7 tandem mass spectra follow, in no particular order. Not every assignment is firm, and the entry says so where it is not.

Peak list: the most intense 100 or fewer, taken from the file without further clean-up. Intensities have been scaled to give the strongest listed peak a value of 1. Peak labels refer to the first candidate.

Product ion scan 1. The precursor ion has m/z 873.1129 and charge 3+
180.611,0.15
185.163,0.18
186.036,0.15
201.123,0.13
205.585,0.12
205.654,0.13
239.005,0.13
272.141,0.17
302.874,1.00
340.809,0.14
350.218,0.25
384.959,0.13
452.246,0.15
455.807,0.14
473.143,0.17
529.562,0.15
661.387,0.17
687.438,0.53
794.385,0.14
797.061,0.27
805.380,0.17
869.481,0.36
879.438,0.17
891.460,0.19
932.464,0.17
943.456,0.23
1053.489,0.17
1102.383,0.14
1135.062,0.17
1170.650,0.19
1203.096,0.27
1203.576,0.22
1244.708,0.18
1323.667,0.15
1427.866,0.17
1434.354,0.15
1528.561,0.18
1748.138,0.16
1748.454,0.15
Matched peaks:
185.163	a2+
350.218	b3+
661.387	y6+
869.481	y8+
943.456	b17++
1170.650	y11+
1203.096	y22++
1203.576	b11+
Sequence: VIHDNFGIVEGLMTTVHAITATQK + a sodium ion in place of a proton (+21.982 Da) (site open)
Estimated confidence: 40%
Measured neutral mass: 2616.317 Da

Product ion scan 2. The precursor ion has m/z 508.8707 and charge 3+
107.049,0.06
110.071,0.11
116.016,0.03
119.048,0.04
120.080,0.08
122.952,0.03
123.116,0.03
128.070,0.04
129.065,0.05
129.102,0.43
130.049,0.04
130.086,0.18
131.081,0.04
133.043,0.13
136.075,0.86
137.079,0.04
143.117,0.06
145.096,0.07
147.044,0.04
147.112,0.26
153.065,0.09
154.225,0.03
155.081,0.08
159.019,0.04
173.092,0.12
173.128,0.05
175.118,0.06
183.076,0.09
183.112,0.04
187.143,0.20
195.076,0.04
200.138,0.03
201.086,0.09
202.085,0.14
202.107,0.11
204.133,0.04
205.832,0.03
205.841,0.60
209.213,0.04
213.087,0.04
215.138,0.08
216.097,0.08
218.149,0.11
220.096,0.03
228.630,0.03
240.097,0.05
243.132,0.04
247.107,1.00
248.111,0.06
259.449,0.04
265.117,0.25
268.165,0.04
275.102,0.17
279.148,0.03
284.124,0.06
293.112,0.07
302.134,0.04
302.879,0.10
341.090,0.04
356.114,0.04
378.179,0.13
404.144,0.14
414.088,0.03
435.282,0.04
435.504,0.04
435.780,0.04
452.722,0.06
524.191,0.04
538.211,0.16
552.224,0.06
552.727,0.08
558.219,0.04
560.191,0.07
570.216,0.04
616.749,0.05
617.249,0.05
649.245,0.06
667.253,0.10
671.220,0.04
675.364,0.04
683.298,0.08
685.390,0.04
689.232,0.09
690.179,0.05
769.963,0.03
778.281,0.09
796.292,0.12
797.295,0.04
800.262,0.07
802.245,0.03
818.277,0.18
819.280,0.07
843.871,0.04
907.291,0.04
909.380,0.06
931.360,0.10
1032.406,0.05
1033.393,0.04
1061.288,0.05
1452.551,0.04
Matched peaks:
129.102	y1-H2O+
130.086	y1-NH3+
133.043	immonium C(cam)
136.075	immonium Y
137.079	immonium Y isotope
147.112	y1+
200.138	y2-H2O+
218.149	y2+
265.117	a2+
275.102	b2-H2O+
284.124	int. EAT-H2O
293.112	b2+
302.134	int. EAT
378.179	y3+
404.144	b3-H2O+
538.211	y4+
552.224	y9++
552.727	y9++ isotope
616.749	y10++
617.249	y10++ isotope
649.245	y5-H2O+
667.253	y5+
800.262	y6-H2O+
818.277	y6+
819.280	y6+ isotope
931.360	y7+
1032.406	y8+
Sequence: EYEATLEEC(cam)C(cam)AK with a sodium ion in place of a proton (+21.982 Da); the site is not settled
Estimated confidence: 90%
Species: Bos taurus
Measured neutral mass: 1523.590 Da

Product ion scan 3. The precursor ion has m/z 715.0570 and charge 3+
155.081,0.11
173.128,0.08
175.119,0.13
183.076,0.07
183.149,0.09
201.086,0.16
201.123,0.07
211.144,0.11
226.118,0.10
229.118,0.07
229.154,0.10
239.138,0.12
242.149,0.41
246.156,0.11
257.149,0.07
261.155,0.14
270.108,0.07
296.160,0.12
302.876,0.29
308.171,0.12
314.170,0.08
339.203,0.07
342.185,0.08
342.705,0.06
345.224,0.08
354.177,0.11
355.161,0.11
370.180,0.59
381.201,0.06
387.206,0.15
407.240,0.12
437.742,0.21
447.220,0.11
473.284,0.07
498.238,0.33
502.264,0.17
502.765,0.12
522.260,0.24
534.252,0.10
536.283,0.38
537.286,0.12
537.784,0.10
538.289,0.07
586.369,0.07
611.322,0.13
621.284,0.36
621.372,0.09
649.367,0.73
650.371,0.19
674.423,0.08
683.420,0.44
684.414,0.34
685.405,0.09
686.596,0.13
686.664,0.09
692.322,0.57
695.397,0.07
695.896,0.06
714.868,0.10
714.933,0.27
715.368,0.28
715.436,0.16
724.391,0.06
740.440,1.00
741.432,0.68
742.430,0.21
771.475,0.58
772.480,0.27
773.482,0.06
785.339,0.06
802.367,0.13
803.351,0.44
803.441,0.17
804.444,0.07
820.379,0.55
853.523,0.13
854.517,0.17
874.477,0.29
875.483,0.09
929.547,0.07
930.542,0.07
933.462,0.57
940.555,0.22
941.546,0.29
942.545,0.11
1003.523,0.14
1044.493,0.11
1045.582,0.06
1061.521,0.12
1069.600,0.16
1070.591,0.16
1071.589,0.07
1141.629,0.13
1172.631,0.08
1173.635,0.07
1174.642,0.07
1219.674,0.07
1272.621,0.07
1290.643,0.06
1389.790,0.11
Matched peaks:
175.119	y1+
226.118	int. PGA
246.156	y2+
308.171	b3+
339.203	int. PLQ
345.224	y3+
355.161	int. PGAQ(deam)
407.240	b4+
437.742	b9++
473.284	y4+
502.264	b10++
502.765	b10++ isotope
536.283	b5+
537.286	b5+ isotope
538.289	b5+ 2nd isotope
586.369	y5+
621.372	a6+
649.367	b6+
650.371	b6+ isotope
683.420	y6+
740.440	y7+
803.441	b8+
804.444	b8+ isotope
853.523	y8+
874.477	b9+
875.483	b9+ isotope
940.555	y9+
1003.523	b10+
1069.600	y10+
1272.621	b13-H2O+
1290.643	b13+
Sequence: GIHVEIPGAQ(deam)AESLGPLQVAR
Estimated confidence: 95%
Formula: C94H155N27O30
Cleavages seen: 17 of 20
Measured neutral mass: 2142.149 Da

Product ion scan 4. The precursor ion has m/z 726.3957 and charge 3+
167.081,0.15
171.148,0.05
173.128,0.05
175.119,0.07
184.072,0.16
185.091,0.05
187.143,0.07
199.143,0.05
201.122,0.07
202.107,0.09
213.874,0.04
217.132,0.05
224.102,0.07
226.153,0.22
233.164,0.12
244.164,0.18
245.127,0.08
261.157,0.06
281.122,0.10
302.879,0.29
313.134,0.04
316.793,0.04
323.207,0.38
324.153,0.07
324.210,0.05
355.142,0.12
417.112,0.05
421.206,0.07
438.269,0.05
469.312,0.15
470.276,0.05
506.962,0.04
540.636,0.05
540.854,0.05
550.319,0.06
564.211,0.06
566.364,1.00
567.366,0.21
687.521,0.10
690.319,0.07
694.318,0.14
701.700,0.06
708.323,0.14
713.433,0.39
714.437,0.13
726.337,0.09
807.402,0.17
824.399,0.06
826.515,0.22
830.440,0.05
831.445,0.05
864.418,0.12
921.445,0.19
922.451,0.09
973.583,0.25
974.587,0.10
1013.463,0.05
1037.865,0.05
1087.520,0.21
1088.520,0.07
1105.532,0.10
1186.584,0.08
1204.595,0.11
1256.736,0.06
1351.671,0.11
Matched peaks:
167.081	int. PS-H2O
185.091	int. PS
217.132	int. FP-CO
226.153	y2-H2O+
233.164	int. FL-CO
244.164	y2+
245.127	int. FP
261.157	int. FL
323.207	int. PPK
324.210	int. PPK isotope
355.142	b3+
469.312	y4+
470.276	int. FPPK
566.364	y5+
567.366	y5+ isotope
694.318	b6+
713.433	y6+
714.437	y6+ isotope
807.402	b7+
826.515	y7+
864.418	b8+
921.445	b9+
922.451	b9+ isotope
973.583	y8+
974.587	y8+ isotope
1087.520	b11-H2O+
1088.520	b11-H2O+ isotope
1105.532	b11+
1186.584	b12-H2O+
1204.595	b12+
1256.736	y11+
1351.671	b13+
Sequence: (+26)-C(cam)PAPELLGGPSVFLFPPKPK
Estimated confidence: 85%
Cleavages seen: 12 of 19
Species: Mus musculus
Measured neutral mass: 2176.165 Da

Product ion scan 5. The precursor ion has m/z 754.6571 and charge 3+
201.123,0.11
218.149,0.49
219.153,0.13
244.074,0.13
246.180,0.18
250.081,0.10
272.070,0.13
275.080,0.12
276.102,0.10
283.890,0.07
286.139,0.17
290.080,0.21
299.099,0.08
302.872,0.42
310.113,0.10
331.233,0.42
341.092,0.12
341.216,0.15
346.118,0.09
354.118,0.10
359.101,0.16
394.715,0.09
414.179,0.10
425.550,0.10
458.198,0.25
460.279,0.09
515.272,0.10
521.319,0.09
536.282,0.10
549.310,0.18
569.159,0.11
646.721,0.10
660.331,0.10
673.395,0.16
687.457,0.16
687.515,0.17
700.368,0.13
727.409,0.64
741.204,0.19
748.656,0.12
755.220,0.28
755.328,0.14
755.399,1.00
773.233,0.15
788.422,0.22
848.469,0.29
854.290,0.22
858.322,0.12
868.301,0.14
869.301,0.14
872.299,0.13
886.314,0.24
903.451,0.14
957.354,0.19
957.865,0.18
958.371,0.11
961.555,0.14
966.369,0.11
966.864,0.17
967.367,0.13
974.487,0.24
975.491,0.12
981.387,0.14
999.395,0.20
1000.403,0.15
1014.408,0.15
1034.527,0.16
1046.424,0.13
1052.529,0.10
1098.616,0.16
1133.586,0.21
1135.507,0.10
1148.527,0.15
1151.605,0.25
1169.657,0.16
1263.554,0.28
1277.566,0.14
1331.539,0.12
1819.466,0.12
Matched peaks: none
Sequence: unassigned
Measured neutral mass: 2260.949 Da

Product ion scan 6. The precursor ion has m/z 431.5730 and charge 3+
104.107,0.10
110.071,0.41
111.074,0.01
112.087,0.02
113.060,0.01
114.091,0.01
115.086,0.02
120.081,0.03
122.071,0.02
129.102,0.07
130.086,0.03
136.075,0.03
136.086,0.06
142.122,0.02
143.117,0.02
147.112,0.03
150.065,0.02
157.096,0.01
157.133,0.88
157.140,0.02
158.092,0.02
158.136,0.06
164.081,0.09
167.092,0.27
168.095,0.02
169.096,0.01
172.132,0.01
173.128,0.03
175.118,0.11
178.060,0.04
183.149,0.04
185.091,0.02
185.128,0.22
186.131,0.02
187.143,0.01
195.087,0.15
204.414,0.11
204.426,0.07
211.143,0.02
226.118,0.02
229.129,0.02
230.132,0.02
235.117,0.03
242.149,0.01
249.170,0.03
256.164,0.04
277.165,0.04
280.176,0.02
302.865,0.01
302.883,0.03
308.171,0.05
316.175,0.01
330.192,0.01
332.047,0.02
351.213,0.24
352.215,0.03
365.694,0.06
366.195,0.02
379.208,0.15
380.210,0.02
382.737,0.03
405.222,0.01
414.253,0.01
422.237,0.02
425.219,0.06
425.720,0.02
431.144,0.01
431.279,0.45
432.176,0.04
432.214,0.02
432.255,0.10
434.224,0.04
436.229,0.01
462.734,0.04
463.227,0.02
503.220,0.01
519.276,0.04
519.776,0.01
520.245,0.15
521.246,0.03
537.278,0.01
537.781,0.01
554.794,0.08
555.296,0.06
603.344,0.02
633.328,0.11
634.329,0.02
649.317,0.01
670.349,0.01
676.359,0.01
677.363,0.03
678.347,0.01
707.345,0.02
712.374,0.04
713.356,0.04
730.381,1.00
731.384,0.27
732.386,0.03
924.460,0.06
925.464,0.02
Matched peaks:
110.071	immonium H
111.074	immonium H isotope
112.087	immonium R-NH3
157.133	a2+
158.092	y1-NH3+
158.136	a2+ isotope
167.092	int. GH-CO
168.095	int. GH-CO isotope
175.118	y1+
183.149	int. PL-CO
185.128	b2+
186.131	b2+ isotope
195.087	int. GH
211.143	int. PL
235.117	int. HP
242.149	int. ALG
256.164	b3+
308.171	int. LGH
365.694	y8++
366.195	y8++ isotope
379.208	int. ALGH
380.210	int. ALGH isotope
405.222	int. LGHP
425.219	y9-H2O++
425.720	y9-H2O++ isotope
434.224	y9++
462.734	y10++
463.227	y5+
503.220	y6-NH3+
519.276	y11++
519.776	y11++ isotope
520.245	y6+
521.246	y6+ isotope
554.794	y12++
555.296	y12++ isotope
633.328	y7+
634.329	y7+ isotope
712.374	y8-H2O+
713.356	y8-NH3+
730.381	y8+
731.384	y8+ isotope
732.386	y8+ 2nd isotope
924.460	y10+
925.464	y10+ isotope
Sequence: AIALGHPLGGSGSR
Estimated confidence: 99%
Formula: C55H93N19O17
Cleavages seen: 9 of 13
Species: Mus musculus
Measured neutral mass: 1291.697 Da
Specificity: one end was not made by the enzyme

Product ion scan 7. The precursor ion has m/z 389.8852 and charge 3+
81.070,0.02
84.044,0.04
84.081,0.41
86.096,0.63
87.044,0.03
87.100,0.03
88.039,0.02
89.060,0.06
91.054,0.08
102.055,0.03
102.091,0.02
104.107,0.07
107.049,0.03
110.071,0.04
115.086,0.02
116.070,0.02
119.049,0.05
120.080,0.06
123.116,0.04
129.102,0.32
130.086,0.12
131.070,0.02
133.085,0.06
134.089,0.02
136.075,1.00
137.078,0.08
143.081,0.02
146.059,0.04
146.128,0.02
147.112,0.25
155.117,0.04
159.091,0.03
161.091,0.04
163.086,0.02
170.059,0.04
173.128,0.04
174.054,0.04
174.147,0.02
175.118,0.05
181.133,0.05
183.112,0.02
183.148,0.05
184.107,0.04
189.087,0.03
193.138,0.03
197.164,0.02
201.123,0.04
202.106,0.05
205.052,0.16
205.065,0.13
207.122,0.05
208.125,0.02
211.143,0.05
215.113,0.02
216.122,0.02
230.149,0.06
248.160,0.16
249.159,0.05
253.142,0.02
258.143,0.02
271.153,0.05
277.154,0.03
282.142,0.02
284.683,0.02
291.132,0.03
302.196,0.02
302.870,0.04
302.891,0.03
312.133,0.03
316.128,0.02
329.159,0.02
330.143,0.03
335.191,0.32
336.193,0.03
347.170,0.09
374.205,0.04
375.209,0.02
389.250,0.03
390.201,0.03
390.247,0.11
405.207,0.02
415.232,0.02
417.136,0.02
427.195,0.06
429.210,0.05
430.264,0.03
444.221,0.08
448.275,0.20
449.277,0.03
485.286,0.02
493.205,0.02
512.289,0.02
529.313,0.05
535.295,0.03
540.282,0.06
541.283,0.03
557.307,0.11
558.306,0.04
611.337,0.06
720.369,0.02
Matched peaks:
84.081	immonium K-NH3
86.096	immonium L/I
87.100	immonium L/I isotope
116.070	y2-NH3++
129.102	y1-H2O+
130.086	y1-NH3+
136.075	immonium Y
137.078	immonium Y isotope
147.112	y1+
159.091	immonium W
161.091	int. ST-CO
173.128	int. LS-CO
183.112	int. LS-H2O
183.148	int. PL-CO
189.087	int. ST
201.123	int. LS
211.143	int. PL
230.149	y2-H2O+
248.160	y2+
249.159	int. LY-CO
277.154	int. LY
316.128	int. W(diox)P
329.159	b2-H2O+
330.143	b2-NH3+
335.191	y3+
336.193	y3+ isotope
347.170	b2+
374.205	int. PLY
427.195	b3-NH3+
429.210	int. W(diox)PL
430.264	y4-H2O+
444.221	b3+
448.275	y4+
449.277	y4+ isotope
529.313	a4+
540.282	b4-NH3+
541.283	b4-NH3+ isotope
557.307	b4+
558.306	b4+ isotope
611.337	y5+
720.369	b5+
Sequence: KW(diox)PLYLSTK
Estimated confidence: 85%
Formula: C56H86N12O15
Cleavages seen: 7 of 8
Species: Mus musculus
Measured neutral mass: 1166.634 Da

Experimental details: The specimen is from Mus musculus. Protein cleavage by trypsin. The instrument in this experiment was Q Exactive; ions were fragmented by HCD.